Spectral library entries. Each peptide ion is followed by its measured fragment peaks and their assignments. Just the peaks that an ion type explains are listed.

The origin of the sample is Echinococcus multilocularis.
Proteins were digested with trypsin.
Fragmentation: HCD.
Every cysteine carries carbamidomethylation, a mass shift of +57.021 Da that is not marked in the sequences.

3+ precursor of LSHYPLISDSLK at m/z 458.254
110.072 (27)(immonium H)  129.102 (25)(y1-H2O+)  130.086 (16)(y1-NH3+)  136.076 (47)(immonium Y)
147.113 (37)(y1+)  173.128 (14)(a2+)  175.072 (5)(int(SD-CO))  183.149 (6)(int(PL-CO))
201.124 (10)(b2+)  203.066 (17)(int(SD))  211.144 (4)(int(PL))  225.099 (18)(int(SH))
260.197 (19)(y2+)  272.087 (23)(int(SDS-H2O))  273.133 (9)(int(HY-CO))  290.098 (32)(int(SDS))
299.652 (5)(b5++)  301.129 (15)(int(HY))  320.171 (17)(b3-H2O+)  338.182 (45)(b3+)
347.229 (33)(y3+)  388.161 (18)(int(SHY))  388.231 (5)(y7++)  403.183 (10)(int(ISDS))
462.254 (17)(y4+)  473.252 (18)(a4+)  501.246 (43)(b4+)  511.263 (4)(int(HYPL))
531.274 (7)(y5-H2O+)  549.288 (100)(y5+)  580.288 (5)(b5-H2O+)  598.299 (23)(b5+)
662.370 (41)(y6+)  683.387 (7)(a6+)  711.384 (30)(b6+)  872.509 (3)(y8+)
Confidence in the match: 0.99

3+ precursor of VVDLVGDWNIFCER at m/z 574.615
120.081 (30)(immonium F)  158.092 (4)(y1-NH3+)  159.092 (40)(immonium W)  171.149 (54)(a2+)
175.119 (27)(y1+)  185.164 (5)(int(LV-CO))  199.144 (20)(b2+)  201.123 (30)(int(DL-CO))
213.160 (5)(int(LV))  229.118 (26)(int(DL))  272.123 (7)(int(VGD))  301.128 (6)(int(WN))
304.161 (7)(y2+)  306.132 (6)(y4++)  308.105 (4)(int(FC))  314.170 (32)(b3+)
328.186 (18)(int(VDL))  385.209 (4)(int(DLVG))  399.262 (12)(a4+)  427.255 (21)(b4+)
447.163 (7)(y3-NH3+)  464.192 (38)(y3+)  526.323 (5)(b5+)  594.233 (5)(y4-NH3+)
611.260 (100)(y4+)  698.367 (4)(b7+)  724.344 (26)(y5+)  821.353 (6)(y6-NH3+)
838.388 (16)(y6+)  1007.439 (4)(y7-NH3+)  1024.459 (8)(y7+)  1179.480 (6)(y9-NH3+)
1196.513 (8)(y9+)
Confidence in the match: 0.99

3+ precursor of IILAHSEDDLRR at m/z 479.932
102.055 (9)(immonium E)  110.072 (74)(immonium H)  112.087 (10)(immonium R-NH3)  157.109 (7)(y1-H2O+)
175.119 (68)(y1+)  199.181 (100)(a2+)  209.103 (19)(int(AH))  222.656 (47)(y3++)
225.098 (10)(int(HS))  227.176 (40)(b2+)  322.188 (17)(int(LAH))  444.303 (12)(y3+)
445.717 (23)(y7++)  469.168 (8)(int(HSED))  505.244 (11)(y8-H2O++)  505.738 (13)(y8-NH3++)
514.243 (34)(y8++)  541.253 (9)(y9-NH3++)  549.768 (50)(y9++)  559.332 (9)(y4+)
597.303 (11)(y10-H2O++)  606.309 (81)(y10++)  662.846 (20)(y11++)  873.403 (12)(y7-NH3+)
Confidence in the match: 0.99

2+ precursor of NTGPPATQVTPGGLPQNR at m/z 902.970
127.086 (8)(int(GP-CO))  155.082 (9)(int(GP))  158.093 (6)(y1-NH3+)  175.119 (18)(y1+)
216.098 (25)(b2+)  255.109 (9)(b3-H2O+)  266.152 (10)(int(PPA))  273.121 (6)(b3+)
289.161 (6)(y2+)  323.172 (8)(int(GPPA))  367.199 (7)(int(PPAT))  370.170 (5)(b4+)
497.249 (9)(y4-NH3+)  514.274 (51)(y4+)  538.266 (7)(b6+)  594.321 (9)(int(PPATQV))
750.333 (8)(b8-NH3+)  758.406 (7)(y15-NH3++)  766.912 (59)(y15++)  838.453 (100)(y8+)
939.502 (55)(y9+)  1038.568 (39)(y10+)  1149.599 (5)(y11-NH3+)  1166.633 (27)(y11+)
1267.672 (24)(y12+)  1435.754 (22)(y14+)
Confidence in the match: 0.99

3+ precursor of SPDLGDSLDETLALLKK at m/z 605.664
129.102 (100)(y1-H2O+)  130.087 (22)(y1-NH3+)  147.113 (26)(y1+)  157.097 (48)(a2+)
185.092 (33)(b2+)  257.197 (10)(y2-H2O+)  260.087 (10)(int(GDS))  275.208 (32)(y2+)
282.108 (12)(b3-H2O+)  298.212 (13)(int(LAL))  300.119 (61)(b3+)  326.173 (11)(int(PDL))
385.209 (11)(a4+)  388.294 (24)(y3+)  413.205 (11)(b4+)  498.218 (13)(int(PDLGD))
501.377 (26)(y4+)  572.417 (50)(y5+)  585.252 (14)(b6+)  654.268 (14)(b7-H2O+)
672.283 (17)(b7+)  685.502 (28)(y6+)  701.891 (10)(y13++)  786.545 (29)(y7+)
900.389 (14)(b9+)  915.586 (15)(y8+)  1030.620 (34)(y9+)
Confidence in the match: 0.98

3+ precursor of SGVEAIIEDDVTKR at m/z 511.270
117.066 (15)(a2+)  145.061 (21)(b2+)  158.092 (7)(y1-NH3+)  175.119 (51)(y1+)
226.119 (11)(b3-H2O+)  244.129 (20)(b3+)  286.141 (7)(int(GVE))  296.160 (9)(int(EAI-H2O))
300.156 (15)(int(VEA))  314.172 (16)(int(EAI))  357.177 (6)(int(GVEA))  404.260 (21)(y3+)
431.716 (7)(y7++)  488.258 (20)(y8++)  503.331 (26)(y4+)  544.801 (8)(y9++)
618.357 (30)(y5+)  733.384 (50)(y6+)  844.413 (12)(y7-H2O+)  862.426 (100)(y7+)
975.509 (70)(y8+)  1088.592 (13)(y9+)
Confidence in the match: 0.99